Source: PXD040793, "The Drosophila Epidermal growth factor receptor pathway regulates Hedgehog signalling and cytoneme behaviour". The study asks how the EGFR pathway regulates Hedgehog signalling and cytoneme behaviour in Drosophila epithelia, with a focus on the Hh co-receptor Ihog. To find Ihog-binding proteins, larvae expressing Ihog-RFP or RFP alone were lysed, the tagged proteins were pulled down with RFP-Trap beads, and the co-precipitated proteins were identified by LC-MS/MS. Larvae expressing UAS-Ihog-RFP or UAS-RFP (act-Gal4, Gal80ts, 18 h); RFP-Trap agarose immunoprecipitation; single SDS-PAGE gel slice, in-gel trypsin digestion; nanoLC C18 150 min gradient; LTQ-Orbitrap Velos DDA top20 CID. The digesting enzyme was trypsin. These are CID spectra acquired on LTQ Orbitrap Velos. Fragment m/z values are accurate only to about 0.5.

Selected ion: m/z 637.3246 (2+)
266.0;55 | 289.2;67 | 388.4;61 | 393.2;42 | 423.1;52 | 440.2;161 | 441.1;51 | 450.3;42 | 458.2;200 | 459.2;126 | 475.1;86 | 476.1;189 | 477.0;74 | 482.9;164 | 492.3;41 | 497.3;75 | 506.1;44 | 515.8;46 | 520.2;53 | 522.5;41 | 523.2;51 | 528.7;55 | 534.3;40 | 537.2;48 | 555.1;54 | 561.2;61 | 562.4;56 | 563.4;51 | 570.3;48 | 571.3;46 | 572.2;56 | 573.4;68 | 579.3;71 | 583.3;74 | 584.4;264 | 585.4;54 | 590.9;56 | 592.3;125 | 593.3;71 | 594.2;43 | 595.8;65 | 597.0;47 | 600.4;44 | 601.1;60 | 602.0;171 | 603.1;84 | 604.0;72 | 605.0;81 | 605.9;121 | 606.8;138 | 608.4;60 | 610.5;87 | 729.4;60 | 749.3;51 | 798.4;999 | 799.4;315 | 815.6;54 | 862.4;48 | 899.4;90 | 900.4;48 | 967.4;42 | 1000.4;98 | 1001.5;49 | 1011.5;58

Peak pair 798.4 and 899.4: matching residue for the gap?
The gap equals 101.0 and corresponds to threonine (T), which has a residue mass of 101.0.

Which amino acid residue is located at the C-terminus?
Arginine (R)

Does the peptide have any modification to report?
No, there is none to report.

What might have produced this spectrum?
SGETTPELAVNR
Confidence in the match: 0.99

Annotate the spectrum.
289.2	y2 +NR
459.2	y4 +AV
572.2	y5 +L
798.4	y7 +PE
899.4	y8 +T
1000.4	y9 +T
476.1	b5
458.2	b5-H2O
555.1	b6-H2O
967.4	b10-H2O
477.0	b5 isotope
799.4	y7 isotope
900.4	y8 isotope
1001.5	y9 isotope

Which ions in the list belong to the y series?
y2, y4, y5, y7, y8 and y9.

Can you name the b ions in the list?
b5.

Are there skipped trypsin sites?
None present.

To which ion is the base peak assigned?
m/z 798.4 is due to y7, that is, the last 7 residues (PELAVNR), charge 1+.